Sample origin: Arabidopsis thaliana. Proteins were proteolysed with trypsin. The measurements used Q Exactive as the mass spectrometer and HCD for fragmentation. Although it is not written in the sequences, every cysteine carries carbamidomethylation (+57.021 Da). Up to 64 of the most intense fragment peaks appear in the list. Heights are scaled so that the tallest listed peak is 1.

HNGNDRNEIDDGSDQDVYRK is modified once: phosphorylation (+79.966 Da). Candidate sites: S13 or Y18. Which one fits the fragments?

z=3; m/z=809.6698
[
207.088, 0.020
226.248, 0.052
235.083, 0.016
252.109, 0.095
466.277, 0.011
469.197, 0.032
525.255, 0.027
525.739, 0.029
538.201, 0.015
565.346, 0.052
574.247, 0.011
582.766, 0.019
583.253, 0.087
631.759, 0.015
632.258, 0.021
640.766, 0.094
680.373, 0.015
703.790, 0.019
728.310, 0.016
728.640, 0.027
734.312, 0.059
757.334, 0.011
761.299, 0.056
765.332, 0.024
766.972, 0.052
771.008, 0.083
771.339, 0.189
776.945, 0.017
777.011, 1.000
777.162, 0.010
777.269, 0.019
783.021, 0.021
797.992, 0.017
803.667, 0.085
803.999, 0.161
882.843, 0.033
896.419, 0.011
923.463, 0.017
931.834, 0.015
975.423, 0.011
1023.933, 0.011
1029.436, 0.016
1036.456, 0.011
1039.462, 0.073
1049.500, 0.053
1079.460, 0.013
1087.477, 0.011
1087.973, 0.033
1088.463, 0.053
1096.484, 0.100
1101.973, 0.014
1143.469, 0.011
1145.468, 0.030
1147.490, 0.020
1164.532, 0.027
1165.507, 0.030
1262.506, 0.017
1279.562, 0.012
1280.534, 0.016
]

The modification is on S13: HNGNDRNEIDDGS[+79.9663]DQDVYRK. For y4 at 565.346, y5 at 680.373 and y7 at 923.463, S13 gives a match and placement on Y18 gives none.

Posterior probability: 0.99
Peaks accounted for: y3 at 466.277, y4 at 565.346, y5 at 680.373, y7 at 923.463, y9 at 1147.490, y9(2+) at 574.247, y10 at 1262.506, y10(2+) at 631.759, y19(2+) at 1145.468, b2 at 252.109, b5 at 538.201, b8(2+) at 469.197, b9(2+) at 525.739, b10 at 1165.507, b10(2+) at 583.253, b11 at 1280.534, b11(2+) at 640.766, b16(2+) at 931.834, y9-H3PO4 at 1049.500, y9-H3PO4(2+) at 525.255, y10-H3PO4 at 1164.532, y10-H3PO4(2+) at 582.766, y11-H3PO4 at 1279.562, y15-H3PO4(2+) at 896.419, y18-H3PO4(2+) at 1039.462, y19-H3PO4(2+) at 1096.484, b2-NH3 at 235.083, b11-NH3(2+) at 632.258, b13-H3PO4(2+) at 703.790, b14-H3PO4(2+) at 761.299, b16-H3PO4(2+) at 882.843, precursor-H3PO4(3+) at 777.011, precursor-H2O(3+) at 803.667, precursor-NH3(3+) at 803.999